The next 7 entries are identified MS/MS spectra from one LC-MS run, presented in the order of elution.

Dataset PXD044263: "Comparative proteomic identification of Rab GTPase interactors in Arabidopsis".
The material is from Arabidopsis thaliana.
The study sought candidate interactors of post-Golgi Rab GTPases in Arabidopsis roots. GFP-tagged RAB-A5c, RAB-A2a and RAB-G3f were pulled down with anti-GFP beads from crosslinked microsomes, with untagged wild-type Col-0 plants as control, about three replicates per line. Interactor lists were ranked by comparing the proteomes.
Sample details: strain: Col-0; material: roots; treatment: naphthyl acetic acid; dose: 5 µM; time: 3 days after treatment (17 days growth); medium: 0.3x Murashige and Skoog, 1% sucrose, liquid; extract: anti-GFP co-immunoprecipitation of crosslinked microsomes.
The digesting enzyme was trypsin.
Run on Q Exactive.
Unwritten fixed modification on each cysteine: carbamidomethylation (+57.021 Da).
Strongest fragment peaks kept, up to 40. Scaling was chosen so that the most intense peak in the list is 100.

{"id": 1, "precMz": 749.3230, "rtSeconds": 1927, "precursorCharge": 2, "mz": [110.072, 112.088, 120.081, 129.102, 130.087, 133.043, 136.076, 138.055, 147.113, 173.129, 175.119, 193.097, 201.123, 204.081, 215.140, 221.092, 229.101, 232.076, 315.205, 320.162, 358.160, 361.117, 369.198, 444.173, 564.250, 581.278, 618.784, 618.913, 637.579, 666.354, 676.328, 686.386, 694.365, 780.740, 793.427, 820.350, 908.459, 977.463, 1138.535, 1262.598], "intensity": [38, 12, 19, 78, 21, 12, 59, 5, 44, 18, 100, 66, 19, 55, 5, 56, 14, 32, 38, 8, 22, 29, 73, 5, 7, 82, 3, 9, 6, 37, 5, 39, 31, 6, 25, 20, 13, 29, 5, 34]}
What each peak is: 175.119 is y1, 369.198 is y3, 581.278 is y5, 694.365 is y6, 793.427 is y7, 908.459 is y8, 232.076 is b2, 361.117 is b3, 564.250 is y5-NH3, 133.043 is a1, 204.081 is a2, 444.173 is int NDDV, 110.072 is immonium H, 112.088 is immonium R-NH3
Candidate sequences:
1. CAENDDVLPDGHR (almost certain)

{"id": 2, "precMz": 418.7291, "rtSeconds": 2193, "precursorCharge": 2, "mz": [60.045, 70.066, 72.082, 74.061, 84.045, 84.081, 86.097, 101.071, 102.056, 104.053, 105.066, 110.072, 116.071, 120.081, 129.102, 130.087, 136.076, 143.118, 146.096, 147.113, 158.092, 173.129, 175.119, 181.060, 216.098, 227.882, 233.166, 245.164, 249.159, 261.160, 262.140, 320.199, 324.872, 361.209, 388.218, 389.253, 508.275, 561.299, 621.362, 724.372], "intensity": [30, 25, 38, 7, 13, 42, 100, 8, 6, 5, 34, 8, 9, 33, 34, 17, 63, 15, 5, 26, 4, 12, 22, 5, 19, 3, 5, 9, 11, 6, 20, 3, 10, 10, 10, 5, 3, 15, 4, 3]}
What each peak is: 147.113 is y1, 262.140 is y2, 361.209 is y3, 508.275 is y4, 621.362 is y5, 216.098 is b2, 129.102 is y1-H2O, 130.087 is y1-NH3, 60.045 is a1, 233.166 is int LF-CO, 261.160 is int LF, 72.082 is immonium V, 84.045 is immonium Q-NH3, 84.081 is immonium K-NH3, 86.097 is immonium L/I, 101.071 is immonium Q, 120.081 is immonium F
Candidate sequences:
1. SQLFVDK (almost certain)

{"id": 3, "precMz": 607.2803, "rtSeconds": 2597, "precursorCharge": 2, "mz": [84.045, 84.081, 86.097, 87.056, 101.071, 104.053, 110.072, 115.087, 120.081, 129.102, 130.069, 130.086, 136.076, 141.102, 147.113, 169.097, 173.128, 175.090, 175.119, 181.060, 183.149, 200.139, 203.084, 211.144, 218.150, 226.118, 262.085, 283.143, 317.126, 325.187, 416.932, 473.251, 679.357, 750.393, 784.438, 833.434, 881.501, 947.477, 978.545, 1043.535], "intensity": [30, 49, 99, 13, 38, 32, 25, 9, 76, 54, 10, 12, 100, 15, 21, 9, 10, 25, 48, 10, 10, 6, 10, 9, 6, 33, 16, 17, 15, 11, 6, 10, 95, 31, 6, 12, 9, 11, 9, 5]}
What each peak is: 175.119 is y1, 679.357 is y5, 750.393 is y6, 203.084 is b2, 317.126 is b3, 833.434 is y7-CH4SO, 947.477 is y8-CH4SO, 175.090 is a2, 141.102 is int AP-CO, 169.097 is int AP, 183.149 is int PI-CO, 211.144 is int PI, 262.085 is int NM[+15.9949], 86.097 is immonium L/I, 87.056 is immonium N, 104.053 is immonium M, 136.076 is immonium Y
Candidate sequences:
1. MANM[+15.9949]APIMYR (almost certain)

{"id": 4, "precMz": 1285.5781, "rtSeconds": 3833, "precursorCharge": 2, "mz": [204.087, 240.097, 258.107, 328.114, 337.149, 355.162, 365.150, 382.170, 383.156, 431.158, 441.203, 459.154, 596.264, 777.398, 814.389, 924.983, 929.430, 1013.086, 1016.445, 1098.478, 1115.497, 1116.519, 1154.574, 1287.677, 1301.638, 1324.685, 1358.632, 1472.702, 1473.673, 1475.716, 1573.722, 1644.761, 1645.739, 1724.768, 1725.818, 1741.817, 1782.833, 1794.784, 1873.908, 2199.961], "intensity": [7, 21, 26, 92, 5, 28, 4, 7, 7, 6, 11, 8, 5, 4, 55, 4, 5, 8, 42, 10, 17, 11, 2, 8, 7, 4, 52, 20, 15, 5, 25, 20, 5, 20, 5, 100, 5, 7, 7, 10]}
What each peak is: 814.389 is y6, 1016.445 is y8, 1358.632 is y12, 1573.722 is y14, 1644.761 is y15, 1741.817 is y16, 2199.961 is y20, 258.107 is b2, 1098.478 is b10, 240.097 is b2-H2O, 328.114 is int PDD, 459.154 is int PDDM
Candidate sequences:
1. EQLPDDMPATNGSVVSDSYNFQR (almost certain)

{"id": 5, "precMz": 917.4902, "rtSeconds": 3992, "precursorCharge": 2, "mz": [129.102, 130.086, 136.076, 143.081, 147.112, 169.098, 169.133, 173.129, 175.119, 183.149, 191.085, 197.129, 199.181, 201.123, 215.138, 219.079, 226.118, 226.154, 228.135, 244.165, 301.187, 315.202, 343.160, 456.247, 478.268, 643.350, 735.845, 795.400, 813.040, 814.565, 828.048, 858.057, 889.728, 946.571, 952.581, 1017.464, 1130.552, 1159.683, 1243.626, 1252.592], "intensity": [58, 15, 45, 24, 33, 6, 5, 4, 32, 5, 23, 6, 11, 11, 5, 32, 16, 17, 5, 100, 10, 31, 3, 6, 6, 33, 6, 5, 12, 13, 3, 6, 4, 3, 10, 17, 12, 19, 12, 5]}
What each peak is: 147.112 is y1, 244.165 is y2, 315.202 is y3, 478.268 is y4, 946.571 is y8, 1159.683 is y10, 219.079 is b2, 1017.464 is b9, 1130.552 is b10, 1243.626 is b11, 129.102 is y1-H2O, 130.086 is y1-NH3, 226.154 is y2-H2O, 191.085 is a2, 169.098 is int AP, 343.160 is int NVE, 456.247 is int NVEL, 136.076 is immonium Y
Candidate sequences:
1. SMVDNKNVELLLYAPK (almost certain)

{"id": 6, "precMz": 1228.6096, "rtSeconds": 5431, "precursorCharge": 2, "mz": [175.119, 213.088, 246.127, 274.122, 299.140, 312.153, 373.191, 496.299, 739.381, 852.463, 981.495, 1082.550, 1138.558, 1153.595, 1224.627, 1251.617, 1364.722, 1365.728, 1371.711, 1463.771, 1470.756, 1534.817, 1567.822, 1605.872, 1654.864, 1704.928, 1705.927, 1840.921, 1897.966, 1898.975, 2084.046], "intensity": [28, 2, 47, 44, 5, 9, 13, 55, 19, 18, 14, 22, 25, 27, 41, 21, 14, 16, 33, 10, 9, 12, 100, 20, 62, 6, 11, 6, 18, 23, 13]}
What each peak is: 175.119 is y1, 496.299 is y4, 739.381 is y6, 852.463 is y7, 981.495 is y8, 1082.550 is y9, 1153.595 is y10, 1224.627 is y11, 1371.711 is y12, 1470.756 is y13, 1567.822 is y14, 1654.864 is y15, 1840.921 is y16, 1897.966 is y17, 2084.046 is y19, 274.122 is b2, 373.191 is b3, 246.127 is a2, 1898.975 is y17 13C
Candidate sequences:
1. CLVGEGWSPVFAATEIQDALHR (almost certain)

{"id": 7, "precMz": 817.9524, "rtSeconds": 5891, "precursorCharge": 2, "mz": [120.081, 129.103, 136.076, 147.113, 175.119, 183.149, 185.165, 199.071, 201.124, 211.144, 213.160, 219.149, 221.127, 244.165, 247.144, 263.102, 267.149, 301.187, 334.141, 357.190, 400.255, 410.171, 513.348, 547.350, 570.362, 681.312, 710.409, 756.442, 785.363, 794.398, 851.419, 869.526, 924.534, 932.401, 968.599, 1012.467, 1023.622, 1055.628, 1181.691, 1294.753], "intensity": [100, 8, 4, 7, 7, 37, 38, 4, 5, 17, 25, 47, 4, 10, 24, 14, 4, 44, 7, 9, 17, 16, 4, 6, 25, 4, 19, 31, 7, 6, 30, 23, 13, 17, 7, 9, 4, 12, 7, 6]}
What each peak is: 147.113 is y1, 244.165 is y2, 301.187 is y3, 400.255 is y4, 570.362 is y6, 756.442 is y7, 869.526 is y8, 968.599 is y9, 1055.628 is y10, 247.144 is b2, 129.103 is y1-H2O, 219.149 is a2, 185.165 is int VI-CO, 213.160 is int VI, 263.102 is int FD, 334.141 is int FDA, 357.190 is int IWG, 410.171 is int FFD, 120.081 is immonium F
Candidate sequences:
1. VFFDASVIWGLVGPK (almost certain)